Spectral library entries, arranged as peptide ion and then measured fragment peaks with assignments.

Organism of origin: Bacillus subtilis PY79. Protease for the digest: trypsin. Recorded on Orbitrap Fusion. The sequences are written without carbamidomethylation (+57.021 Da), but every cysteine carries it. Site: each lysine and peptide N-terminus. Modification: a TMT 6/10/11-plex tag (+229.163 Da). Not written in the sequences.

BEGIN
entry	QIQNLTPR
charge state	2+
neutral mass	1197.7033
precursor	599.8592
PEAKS
(110.072 6.01); (175.119 4.35) "y1"; (176.160 3.87);
(178.232 2.09); (188.160 3.70); (194.129 5.43);
(230.171 25.42) "whole tag"; (248.181 12.44); (255.146 10.02) "y2-NH3";
(259.265 100.00); (272.172 4.58) "y2"; (275.192 1.89);
(315.178 1.95); (330.235 4.44) "a1"; (356.194 2.79) "y3-NH3";
(358.230 10.82) "b1"; (376.277 7.32); (471.314 8.09) "b2";
(567.852 1.75); (591.349 3.21) "parent-NH3++"; (603.332 2.80);
(674.405 2.39); (702.399 2.73); (713.416 19.97) "b4";
(728.408 4.77) "y6"; (798.502 2.50) "a5"; (826.499 8.63) "b5";
(841.490 7.77) "y7"; (883.522 2.51); (885.630 2.21);
(923.518 2.83); (927.547 4.83) "b6"; (969.549 5.77);
(977.556 1.75); (980.532 3.29); (996.555 8.86);
(1023.561 8.26); (1040.581 46.66); (1154.686 10.74);
(1345.811 1.70)
END
Assignment confidence: firm